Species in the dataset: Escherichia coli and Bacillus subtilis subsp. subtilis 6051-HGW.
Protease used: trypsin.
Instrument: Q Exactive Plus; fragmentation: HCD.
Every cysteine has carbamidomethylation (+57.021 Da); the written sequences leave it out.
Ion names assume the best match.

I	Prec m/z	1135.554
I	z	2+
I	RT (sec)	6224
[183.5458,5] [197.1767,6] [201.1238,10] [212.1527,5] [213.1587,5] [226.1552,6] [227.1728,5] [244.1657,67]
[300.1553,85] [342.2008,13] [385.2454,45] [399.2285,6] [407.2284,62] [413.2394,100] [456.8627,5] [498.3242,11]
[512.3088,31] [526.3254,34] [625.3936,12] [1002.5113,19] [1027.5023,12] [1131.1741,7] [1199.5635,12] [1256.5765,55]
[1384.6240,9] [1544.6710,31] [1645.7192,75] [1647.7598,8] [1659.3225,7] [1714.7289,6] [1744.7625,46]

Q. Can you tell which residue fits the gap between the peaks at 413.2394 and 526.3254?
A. Taking the difference yields 113.0860, in agreement with leucine or isoleucine (L/I), residue mass 113.0841.

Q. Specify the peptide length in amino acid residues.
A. A total of 20 residues.

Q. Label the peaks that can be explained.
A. 244.1657 [y2 +PK], 407.2284 [y3 +Y], 1027.5023 [y8], 1199.5635 [y10 +GD], 1256.5765 [y11 +G], 1384.6240 [y12 +Q], 1544.6710 [y13 +C], 1645.7192 [y14 +T], 1744.7625 [y15 +V], 300.1553 [b3 +ALD], 413.2394 [b4 +I], 526.3254 [b5 +I], 625.3936 [b6 +V], 226.1552 [y2-H2O], 385.2454 [a4], 201.1238 [internal VT], 213.1587 [internal IV], 342.2008 [internal LDI]

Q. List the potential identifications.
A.
1. ALDIIVTCQGGDYTNEIYPK - 0.99

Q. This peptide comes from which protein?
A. Aspartate-semialdehyde dehydrogenase (asd, P0A9R0, Escherichia coli), residues 65 to 84.

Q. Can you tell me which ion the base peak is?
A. m/z: 413.2394 | Ion: b4 | Description: the first 4 residues (ALDI), charge 1+